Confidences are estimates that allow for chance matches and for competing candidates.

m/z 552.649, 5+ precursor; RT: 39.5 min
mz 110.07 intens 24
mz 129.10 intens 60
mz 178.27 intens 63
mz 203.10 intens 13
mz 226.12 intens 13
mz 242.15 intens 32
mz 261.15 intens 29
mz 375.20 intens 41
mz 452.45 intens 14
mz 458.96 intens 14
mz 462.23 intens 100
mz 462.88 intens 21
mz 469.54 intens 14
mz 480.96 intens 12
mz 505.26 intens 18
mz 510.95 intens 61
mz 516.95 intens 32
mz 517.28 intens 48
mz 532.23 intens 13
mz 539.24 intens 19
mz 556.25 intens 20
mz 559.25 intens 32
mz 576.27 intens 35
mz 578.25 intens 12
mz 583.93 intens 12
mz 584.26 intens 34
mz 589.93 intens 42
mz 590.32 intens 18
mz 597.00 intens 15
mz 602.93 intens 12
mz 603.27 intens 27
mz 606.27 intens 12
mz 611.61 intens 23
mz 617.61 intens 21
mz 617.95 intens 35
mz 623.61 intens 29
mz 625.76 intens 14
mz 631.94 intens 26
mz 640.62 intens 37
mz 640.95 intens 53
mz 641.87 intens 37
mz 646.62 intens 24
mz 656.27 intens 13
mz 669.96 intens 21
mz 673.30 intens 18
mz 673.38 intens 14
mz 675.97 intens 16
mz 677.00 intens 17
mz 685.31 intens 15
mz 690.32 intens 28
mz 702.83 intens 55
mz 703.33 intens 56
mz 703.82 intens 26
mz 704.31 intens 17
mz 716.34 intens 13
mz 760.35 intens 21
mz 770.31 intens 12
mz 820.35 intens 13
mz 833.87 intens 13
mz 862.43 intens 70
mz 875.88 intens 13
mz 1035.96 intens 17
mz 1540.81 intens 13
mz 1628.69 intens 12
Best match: KTEDEIHEDTAHLM(+15.99)TTSNNNSNNK (0.99)
Modifications: oxidation on M14; Theoretical neutral mass: 2758.2100 Da; Cleavages seen: 12 of 23; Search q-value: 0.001; Neutral mass: 2758.209 Da
Peak labels: 110.07 = immonium H, 129.10 = y1-H2O, 261.15 = y2, 375.20 = y3, 462.23 = y4, 469.54 = b12+++, 556.25 = b14+++, 559.25 = y5-NH3, 576.27 = y5, 589.93 = b15+++, 603.27 = b5, 623.61 = b16+++, 673.30 = y6-NH3, 690.32 = y6, 716.34 = b6, 760.35 = b13++, 833.87 = b14++, 875.88 = b15-NH3++

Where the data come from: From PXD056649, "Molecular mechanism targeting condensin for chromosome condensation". Organism: Saccharomyces cerevisiae. Conditions of this sample: material: recombinant Sgo1 (350-590) with Ycg1 (6-932, delta 499-555)-Brn1 (384-529); treatment: BS3 crosslinking; extract: gel band, trypsin digest. Peptides were produced with trypsin as the protease. Mass spectrometer used: Orbitrap Fusion Lumos.